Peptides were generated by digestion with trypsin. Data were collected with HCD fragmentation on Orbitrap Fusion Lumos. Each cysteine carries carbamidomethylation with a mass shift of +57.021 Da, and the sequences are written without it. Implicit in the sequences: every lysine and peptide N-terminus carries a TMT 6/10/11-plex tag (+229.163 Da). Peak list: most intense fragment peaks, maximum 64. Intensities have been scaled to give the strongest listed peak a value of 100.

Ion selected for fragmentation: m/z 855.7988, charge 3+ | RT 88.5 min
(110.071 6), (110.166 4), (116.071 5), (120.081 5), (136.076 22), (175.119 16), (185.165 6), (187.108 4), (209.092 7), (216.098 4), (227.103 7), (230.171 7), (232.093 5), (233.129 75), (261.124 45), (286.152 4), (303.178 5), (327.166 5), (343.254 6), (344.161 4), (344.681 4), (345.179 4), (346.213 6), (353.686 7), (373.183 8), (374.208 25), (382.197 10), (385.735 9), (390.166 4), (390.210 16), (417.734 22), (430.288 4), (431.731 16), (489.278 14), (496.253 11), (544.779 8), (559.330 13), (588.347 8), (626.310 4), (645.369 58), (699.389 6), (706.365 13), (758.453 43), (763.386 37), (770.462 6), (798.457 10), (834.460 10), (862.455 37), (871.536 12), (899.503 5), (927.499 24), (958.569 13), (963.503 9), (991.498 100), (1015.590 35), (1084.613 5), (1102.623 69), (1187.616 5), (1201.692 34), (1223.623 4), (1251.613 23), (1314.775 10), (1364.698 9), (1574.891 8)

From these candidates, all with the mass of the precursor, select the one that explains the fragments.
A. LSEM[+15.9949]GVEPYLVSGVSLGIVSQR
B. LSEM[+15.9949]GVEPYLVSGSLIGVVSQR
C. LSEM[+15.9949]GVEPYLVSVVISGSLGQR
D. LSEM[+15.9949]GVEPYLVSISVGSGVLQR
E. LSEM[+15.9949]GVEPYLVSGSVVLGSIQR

It is B, LSEM[+15.9949]GVEPYLVSGSLIGVVSQR. Series b and y, matched ions: 19 for A, 23 for B, 16 for C, 16 for D and 18 for E.

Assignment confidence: high
Peaks accounted for:
991.498	b7
233.129	internal PY-CO
1102.623	y11
645.369	y6
261.124	internal PY
758.453	y7
862.455	b6
763.386	b5
1015.590	y10
1201.692	y12
374.208	internal PYL
927.499	b7-CH4SO
1251.613	b9
136.076	immonium Y
175.119	y1
390.210	y3
489.278	y4
706.365	b4
958.569	y9
559.330	b3
871.536	y8
834.460	a6
798.457	b6-CH4SO
1314.775	y13
963.503	a7
1364.698	b10
373.183	y3-NH3
1574.891	y15
588.347	y5
209.092	internal EP-H2O
230.171	whole tag
227.103	internal EP
343.254	b1
699.389	b5-CH4SO
1187.616	b9-CH4SO
232.093	internal SGS
1084.613	y11-H2O
303.178	y2
1223.623	a9
430.288	b2
187.108	internal VS
216.098	internal SQ
345.179	internal SGSL
390.166	internal EPY
286.152	y2-NH3